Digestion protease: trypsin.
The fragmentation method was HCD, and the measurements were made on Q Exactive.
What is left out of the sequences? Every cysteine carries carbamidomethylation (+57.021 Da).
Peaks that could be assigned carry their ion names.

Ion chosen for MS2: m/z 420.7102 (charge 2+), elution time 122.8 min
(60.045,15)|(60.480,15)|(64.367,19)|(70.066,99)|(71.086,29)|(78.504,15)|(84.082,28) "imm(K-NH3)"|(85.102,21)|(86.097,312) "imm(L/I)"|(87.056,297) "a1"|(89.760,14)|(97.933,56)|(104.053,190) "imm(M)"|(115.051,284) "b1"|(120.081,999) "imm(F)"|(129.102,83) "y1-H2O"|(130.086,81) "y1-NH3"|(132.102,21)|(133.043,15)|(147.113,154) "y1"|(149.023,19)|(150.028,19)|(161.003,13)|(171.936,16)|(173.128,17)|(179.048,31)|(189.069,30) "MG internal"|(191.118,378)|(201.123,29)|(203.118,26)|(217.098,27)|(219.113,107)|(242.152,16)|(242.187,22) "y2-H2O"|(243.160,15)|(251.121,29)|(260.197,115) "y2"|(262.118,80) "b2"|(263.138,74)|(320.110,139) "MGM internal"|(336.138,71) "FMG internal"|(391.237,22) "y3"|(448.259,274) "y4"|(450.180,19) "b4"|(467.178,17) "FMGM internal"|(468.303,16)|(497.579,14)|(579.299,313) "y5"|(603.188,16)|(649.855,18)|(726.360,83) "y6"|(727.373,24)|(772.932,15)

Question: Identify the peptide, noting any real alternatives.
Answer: [Carbamyl]-AFMGMLK, 0.90

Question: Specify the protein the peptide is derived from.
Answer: 60S ribosomal protein L3 (NEMVEDRAFT_v1g237519, A7SU78), residues 388 to 394.